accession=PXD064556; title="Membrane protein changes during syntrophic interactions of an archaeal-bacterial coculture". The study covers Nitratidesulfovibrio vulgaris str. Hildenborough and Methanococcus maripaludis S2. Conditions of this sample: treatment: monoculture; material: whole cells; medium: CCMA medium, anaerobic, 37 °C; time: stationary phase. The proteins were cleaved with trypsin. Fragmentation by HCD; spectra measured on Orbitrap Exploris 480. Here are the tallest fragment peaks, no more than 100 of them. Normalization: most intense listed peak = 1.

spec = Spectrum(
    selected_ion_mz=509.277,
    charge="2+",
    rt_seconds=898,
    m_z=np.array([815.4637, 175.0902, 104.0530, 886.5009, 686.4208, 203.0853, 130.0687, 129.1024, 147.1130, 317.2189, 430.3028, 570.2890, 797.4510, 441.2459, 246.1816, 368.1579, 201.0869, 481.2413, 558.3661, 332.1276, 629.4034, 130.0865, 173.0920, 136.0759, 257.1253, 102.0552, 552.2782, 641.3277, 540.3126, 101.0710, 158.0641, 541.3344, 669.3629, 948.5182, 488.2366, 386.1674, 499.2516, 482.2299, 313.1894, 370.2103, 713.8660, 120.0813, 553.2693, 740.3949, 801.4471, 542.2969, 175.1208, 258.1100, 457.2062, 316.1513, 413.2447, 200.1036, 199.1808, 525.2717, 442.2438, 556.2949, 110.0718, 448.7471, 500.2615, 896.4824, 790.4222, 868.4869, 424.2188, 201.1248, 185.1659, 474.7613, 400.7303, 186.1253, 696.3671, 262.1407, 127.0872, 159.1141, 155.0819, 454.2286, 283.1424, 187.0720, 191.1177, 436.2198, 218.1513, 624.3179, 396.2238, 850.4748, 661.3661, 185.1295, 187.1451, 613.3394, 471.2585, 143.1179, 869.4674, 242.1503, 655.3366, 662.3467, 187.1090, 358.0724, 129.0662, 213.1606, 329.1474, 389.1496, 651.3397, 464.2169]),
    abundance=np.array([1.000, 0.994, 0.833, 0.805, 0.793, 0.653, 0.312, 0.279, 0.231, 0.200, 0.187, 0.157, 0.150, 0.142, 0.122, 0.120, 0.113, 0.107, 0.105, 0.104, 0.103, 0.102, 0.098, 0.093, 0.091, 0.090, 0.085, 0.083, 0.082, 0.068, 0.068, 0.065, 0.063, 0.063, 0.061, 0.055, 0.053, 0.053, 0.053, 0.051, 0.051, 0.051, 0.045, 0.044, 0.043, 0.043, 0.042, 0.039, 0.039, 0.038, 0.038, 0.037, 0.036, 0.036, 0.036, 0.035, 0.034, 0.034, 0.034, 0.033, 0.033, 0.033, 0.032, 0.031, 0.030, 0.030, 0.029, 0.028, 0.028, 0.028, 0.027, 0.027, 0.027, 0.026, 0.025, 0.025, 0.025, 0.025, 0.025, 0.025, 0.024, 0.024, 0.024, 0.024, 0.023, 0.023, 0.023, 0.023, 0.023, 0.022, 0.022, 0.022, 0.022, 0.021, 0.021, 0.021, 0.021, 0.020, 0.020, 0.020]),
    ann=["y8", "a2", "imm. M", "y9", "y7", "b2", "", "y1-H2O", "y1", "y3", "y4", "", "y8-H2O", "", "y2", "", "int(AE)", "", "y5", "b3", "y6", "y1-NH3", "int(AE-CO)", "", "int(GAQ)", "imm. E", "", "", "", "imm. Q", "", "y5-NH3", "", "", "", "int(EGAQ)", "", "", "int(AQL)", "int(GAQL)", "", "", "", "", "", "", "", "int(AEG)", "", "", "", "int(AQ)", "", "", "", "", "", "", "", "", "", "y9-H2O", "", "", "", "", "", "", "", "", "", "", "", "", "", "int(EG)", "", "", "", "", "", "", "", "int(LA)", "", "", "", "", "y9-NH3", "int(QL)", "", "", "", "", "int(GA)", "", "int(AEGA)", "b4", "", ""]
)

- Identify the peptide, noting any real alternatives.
  MAEGAQLAVK - 99%